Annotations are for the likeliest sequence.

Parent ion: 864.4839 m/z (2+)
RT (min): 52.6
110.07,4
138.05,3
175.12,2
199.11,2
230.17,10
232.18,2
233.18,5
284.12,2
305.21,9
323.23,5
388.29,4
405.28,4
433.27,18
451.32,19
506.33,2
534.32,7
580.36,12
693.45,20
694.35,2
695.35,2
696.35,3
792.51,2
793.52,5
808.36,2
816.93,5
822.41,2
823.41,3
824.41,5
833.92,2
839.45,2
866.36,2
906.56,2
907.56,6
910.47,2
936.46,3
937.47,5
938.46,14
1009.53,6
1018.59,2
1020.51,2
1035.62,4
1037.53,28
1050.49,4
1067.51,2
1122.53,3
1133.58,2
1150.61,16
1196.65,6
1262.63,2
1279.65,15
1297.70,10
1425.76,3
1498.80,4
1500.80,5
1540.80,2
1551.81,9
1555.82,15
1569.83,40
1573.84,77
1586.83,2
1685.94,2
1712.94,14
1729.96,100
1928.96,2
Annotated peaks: y1 451.32; y2 580.36; y3 693.45; y4 792.51; y5 906.56; b1 433.27; b2 534.32; b3 694.35; b4 822.41; b5 936.46; a1 405.28; a2 506.33; intact tag 305.21
Putative peptide: [TMTpro]-QTC[Carbamidomethyl]QNVLEK[TMTpro]
Estimated confidence: almost certain
Modified residues: a TMTpro tag on the N-terminus, carbamidomethylation on C3 and a TMTpro tag on K9
Chemical formula: C61[13C]14H128N16[15N]4O23S
Share of listed intensity explained: 18%
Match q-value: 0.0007
Protein: Unconventional myosin-Va (Myo5a, Q9QYF3)
Protein positions: 725-733
Measured neutral mass: 1726.953 Da
Residues whose order the peaks leave open: none

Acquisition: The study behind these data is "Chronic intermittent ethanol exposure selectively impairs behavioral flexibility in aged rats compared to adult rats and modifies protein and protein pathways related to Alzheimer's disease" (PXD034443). Taxonomy: Rattus norvegicus. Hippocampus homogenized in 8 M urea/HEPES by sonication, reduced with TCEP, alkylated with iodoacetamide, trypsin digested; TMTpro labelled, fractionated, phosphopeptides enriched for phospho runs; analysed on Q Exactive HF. Conditions of this sample: material: hippocampus; time: young adult (8 weeks old at start); tmt mix: ethanol gavage and water gavage rats; fraction: 2. Protein cleavage by trypsin. Instrument for these spectra: Q Exactive HF.